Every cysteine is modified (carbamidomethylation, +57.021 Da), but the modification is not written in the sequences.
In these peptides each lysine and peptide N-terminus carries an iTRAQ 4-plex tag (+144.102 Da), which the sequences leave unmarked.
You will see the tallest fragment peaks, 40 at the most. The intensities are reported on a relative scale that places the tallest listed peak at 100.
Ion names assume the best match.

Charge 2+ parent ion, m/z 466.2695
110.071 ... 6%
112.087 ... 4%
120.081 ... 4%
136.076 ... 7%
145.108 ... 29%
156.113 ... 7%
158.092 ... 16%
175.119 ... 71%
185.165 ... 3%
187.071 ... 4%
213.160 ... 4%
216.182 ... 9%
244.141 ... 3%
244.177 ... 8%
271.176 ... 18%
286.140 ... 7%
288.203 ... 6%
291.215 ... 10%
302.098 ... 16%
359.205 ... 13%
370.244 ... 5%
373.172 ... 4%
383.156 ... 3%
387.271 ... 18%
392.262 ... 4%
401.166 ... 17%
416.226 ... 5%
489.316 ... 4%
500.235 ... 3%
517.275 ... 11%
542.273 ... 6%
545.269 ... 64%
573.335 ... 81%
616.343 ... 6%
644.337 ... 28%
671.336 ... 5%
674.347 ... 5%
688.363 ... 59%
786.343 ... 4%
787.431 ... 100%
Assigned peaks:
y1+ 175.119
y2+ 288.203
y3+ 387.271
y5+ 573.335
y6+ 688.363
b1+ 244.177
b2+ 359.205
b3+ 416.226
b4+ 545.269
b5+ 644.337
y1-NH3+ 158.092
y2-NH3+ 271.176
y3-NH3+ 370.244
y6-NH3+ 671.336
a1+ 216.182
a4+ 517.275
a5+ 616.343
int. VL-CO 185.165
int. GE 187.071
int. VL 213.160
int. GEV 286.140
int. DGE 302.098
int. DGEV 401.166
immonium R-NH3 112.087
whole tag 145.108
What it could be:
  VDGEVLR, probability 99%
Modifications: only the fixed ones
Theoretical neutral mass: 930.5256 Da
Share of listed intensity explained: 75%
Bond coverage: 6 of 6
Source protein: Endoplasmic reticulum-Golgi intermediate compartment protein 3 (Ergic3, Q9CQE7)
Protein positions: 290-296
Taxon: Mus musculus
Residues whose order the peaks leave open: none

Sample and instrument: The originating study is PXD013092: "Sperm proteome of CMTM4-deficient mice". The sample was obtained from Mus musculus. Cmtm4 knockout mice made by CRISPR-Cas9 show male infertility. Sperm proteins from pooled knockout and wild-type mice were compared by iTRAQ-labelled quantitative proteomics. Experimental condition: material: sperm; itraq mix: Cmtm4 knockout and wild type. Digested with trypsin. MS/MS acquired on Q Exactive.